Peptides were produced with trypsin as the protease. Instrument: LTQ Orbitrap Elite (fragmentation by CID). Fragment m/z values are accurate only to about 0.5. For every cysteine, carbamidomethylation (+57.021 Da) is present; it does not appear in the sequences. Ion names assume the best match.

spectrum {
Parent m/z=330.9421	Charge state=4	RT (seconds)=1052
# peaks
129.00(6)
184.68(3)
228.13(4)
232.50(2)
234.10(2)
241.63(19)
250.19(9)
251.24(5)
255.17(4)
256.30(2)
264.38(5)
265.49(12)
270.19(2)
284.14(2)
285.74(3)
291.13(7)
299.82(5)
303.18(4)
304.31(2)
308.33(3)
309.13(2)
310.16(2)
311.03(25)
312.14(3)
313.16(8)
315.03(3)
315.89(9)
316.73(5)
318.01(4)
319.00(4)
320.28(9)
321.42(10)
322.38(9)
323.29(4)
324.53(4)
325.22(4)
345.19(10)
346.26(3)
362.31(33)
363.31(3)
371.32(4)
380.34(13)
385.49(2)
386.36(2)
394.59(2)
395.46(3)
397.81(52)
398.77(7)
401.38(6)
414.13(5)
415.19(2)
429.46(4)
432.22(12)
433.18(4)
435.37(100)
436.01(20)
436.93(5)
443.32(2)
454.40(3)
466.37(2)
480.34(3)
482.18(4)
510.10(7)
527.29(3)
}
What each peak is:
m/z 345.19: y3 +GIR
m/z 241.63: y4^2 +H
m/z 362.31: y6^2 +AK(ac)
m/z 397.81: y7^2 +A
m/z 414.13: b3 +QRE
m/z 527.29: b4 +I
Top hit: QREIAAK(ac)HGIR 0.99
Formula: C56H97N21O16 | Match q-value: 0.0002 | Observed mass: 1319.739 Da